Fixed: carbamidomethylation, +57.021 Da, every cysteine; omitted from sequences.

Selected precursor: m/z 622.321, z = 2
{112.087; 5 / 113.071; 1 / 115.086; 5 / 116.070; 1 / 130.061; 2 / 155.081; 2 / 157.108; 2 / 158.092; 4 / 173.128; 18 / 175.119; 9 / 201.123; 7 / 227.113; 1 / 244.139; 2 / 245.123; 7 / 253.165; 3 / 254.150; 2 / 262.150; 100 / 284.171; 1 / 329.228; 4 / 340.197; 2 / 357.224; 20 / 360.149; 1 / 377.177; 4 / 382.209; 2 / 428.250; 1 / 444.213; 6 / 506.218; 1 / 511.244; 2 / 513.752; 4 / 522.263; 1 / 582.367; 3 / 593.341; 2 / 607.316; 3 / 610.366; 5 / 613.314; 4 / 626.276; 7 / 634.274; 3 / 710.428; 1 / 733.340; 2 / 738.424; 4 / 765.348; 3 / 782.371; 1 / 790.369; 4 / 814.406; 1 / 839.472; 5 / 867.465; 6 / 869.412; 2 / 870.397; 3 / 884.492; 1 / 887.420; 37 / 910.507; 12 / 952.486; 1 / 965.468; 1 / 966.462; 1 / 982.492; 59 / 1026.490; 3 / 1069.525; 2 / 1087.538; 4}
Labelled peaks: {"175.12": "y1 +R", "262.15": "y2 +S", "377.18": "y3 +D", "506.22": "y4 +E", "634.27": "y5 +Q", "733.34": "y6 +V", "790.37": "y7 +G", "887.42": "y8 +P", "444.21": "y8²⁺", "522.26": "y9²⁺ +R", "201.12": "b2 +SL", "357.22": "b3 +R", "610.37": "b6 +PGV", "738.42": "b7 +Q", "867.47": "b8 +E", "982.49": "b9 +D", "1069.53": "b10 +S", "157.11": "y1-H2O", "158.09": "y1-NH3", "244.14": "y2-H2O", "245.12": "y2-NH3", "360.15": "y3-NH3", "869.41": "y8-H2O", "870.40": "y8-NH3", "1026.49": "y9-NH3", "513.75": "y9-NH3²⁺", "340.20": "b3-NH3", "593.34": "b6-NH3", "965.47": "b9-NH3", "173.13": "a2", "329.23": "a3", "582.37": "a6", "710.43": "a7", "839.47": "a8", "613.31": "precursor-H2O²⁺", "155.08": "int. PG", "254.15": "int. PGV", "382.21": "int. PGVQ", "626.28": "int. PGVQED", "112.09": "imm. R-NH3"}
Assignment: SLRPGVQEDSR
Estimated probability: 0.99
PTMs: none; Molecular formula: C50H86N18O19; Theoretical neutral mass: 1242.6317 Da; Explained intensity: 89%; Bond coverage: 9 of 10; Neutral mass: 1242.627 Da

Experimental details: Sample conditions: run type: standard. The technique used to fragment the peptides was HCD. No biological sample was used; the peptides were synthesised.